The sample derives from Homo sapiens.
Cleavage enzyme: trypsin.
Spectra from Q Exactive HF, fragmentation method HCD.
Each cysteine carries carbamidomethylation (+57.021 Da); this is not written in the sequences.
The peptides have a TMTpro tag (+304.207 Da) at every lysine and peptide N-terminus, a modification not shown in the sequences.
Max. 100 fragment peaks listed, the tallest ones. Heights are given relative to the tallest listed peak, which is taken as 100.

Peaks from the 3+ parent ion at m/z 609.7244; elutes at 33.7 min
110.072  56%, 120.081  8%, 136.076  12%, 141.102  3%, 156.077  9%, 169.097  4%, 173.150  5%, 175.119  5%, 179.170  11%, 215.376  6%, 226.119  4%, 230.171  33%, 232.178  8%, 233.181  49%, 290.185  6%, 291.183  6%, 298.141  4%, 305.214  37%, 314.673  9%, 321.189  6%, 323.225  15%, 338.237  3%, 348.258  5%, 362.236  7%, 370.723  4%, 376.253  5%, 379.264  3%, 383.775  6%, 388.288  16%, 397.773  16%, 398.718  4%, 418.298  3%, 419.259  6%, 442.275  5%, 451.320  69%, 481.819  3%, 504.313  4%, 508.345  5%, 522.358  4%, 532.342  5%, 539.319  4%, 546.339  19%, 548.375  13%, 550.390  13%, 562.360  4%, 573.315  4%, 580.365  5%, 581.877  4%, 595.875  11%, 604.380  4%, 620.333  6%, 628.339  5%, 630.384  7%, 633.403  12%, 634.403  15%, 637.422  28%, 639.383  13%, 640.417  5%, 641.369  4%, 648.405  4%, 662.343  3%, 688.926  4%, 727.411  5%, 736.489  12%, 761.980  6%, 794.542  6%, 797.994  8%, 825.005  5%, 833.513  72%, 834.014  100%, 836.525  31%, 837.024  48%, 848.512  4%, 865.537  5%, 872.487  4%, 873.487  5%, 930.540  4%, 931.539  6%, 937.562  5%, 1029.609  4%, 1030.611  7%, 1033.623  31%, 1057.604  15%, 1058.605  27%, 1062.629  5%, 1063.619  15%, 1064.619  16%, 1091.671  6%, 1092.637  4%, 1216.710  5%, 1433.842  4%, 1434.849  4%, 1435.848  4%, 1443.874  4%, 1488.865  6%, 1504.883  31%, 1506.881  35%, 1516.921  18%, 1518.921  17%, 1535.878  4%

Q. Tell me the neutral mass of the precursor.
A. 1826.151 Da, which is the difference m/z − 1.00728 multiplied by 3.

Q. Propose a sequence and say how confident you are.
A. GKPAEVSVK - 0.99

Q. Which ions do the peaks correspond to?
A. 451.320 y1 +K; 550.390 y2 +V; 637.422 y3 +S; 736.489 y4 +V; 865.537 y5 +E; 1033.623 y7 +PA; 362.236 b1 +G; 794.542 b2 +K; 397.773 b2^2; 481.819 b4^2 +PA; 1091.671 b5 +E; 546.339 b5^2; 595.875 b6^2 +V; 688.926 b8^2 +SV; 848.512 y5-NH3; 630.384 b7-H2O^2; 298.141 internal PAE; 305.214 whole tag

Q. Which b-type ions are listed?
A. b1, b2, b4, b5, b6 and b8.

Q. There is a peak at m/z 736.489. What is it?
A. m/z 736.489 is y4: the last 4 residues (VSVK), charge 1+.